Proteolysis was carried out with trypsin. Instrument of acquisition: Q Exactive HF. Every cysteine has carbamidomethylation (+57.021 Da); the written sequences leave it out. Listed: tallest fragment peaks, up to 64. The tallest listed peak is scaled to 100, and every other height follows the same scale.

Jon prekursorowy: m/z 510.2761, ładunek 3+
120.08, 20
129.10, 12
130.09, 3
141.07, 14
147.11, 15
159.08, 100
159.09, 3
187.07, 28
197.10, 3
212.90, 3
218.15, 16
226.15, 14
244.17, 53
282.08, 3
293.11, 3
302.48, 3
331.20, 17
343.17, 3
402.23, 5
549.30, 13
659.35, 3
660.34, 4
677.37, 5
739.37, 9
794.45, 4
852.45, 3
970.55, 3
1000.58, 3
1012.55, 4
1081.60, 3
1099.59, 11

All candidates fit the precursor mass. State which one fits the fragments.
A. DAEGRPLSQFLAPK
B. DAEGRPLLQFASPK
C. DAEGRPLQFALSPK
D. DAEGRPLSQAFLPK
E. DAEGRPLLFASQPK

Choice B, DAEGRPLLQFASPK.

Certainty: very strong, 99%
Fragment matches: F immonium 120.08, y(1)-H2O 129.10, y(1)-NH3 130.09, y(1) 147.11, a(2) 159.08, b(2) 187.07, y(2)-H2O 226.15, y(2) 244.17, y(3) 331.20, internal EGR 343.17, y(4) 402.23, y(5) 549.30, y(6)-H2O 659.35, y(6)-NH3 660.34, y(6) 677.37, b(7) 739.37, b(8) 852.45, y(9) 1000.58